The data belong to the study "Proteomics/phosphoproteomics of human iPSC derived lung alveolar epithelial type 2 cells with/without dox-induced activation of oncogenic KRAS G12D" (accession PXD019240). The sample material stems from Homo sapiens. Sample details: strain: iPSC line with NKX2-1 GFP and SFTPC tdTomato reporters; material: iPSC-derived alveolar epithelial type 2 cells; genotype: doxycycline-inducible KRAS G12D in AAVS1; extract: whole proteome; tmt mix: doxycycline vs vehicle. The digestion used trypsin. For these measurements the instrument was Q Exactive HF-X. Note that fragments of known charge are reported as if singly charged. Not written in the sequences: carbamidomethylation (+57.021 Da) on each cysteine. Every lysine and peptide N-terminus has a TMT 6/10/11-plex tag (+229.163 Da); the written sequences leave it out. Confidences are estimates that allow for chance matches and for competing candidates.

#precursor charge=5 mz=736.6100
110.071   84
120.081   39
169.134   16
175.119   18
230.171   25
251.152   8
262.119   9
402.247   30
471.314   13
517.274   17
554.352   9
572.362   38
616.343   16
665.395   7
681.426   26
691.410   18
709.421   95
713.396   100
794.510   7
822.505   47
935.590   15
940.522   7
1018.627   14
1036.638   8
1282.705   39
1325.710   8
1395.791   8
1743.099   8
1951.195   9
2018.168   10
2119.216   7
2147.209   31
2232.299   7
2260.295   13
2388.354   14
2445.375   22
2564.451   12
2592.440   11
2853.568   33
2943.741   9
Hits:
1) AGLTHLITMDLHQKEIQGFFNIPVDNLR	very strong
Modifications: only the fixed ones | Molecular formula: C161[13C]8H270N42[15N]2O45S | Precursor error: +0.4 ppm | Backbone bonds with an ion: 21 of 27 | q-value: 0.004 | Protein: Phosphoribosyl pyrophosphate synthase-associated protein 2 (PRPSAP2, O60256) | Residues: 137-164 | Protein's organism: Homo sapiens | Precursor neutral mass: 3678.014 Da
Matched peaks: 175.119 is y_1+, 402.247 is y_3+, 517.274 is y_4+, 616.343 is y_5+, 713.396 is y_6+, 940.522 is y_8+, 471.314 is b_3+, 572.362 is b_4+, 709.421 is b_5+, 822.505 is b_6+, 935.590 is b_7+, 1036.638 is b_8+, 1282.705 is b_10+, 1395.791 is b_11+, 2018.168 is b_14+, 2147.209 is b_15+, 2260.295 is b_16+, 2388.354 is b_17+, 2445.375 is b_18+, 2592.440 is b_19+, 2853.568 is b_21+, 554.352 is b_4-H2O+, 691.410 is b_5-H2O+, 1018.627 is b_8-H2O+, 681.426 is a_5+, 794.510 is a_6+, 2119.216 is a_15+, 2232.299 is a_16+, 2564.451 is a_19+, 251.152 is int. HL, 262.119 is int. FN, 110.071 is H immonium, 120.081 is F immonium, 230.171 is intact tag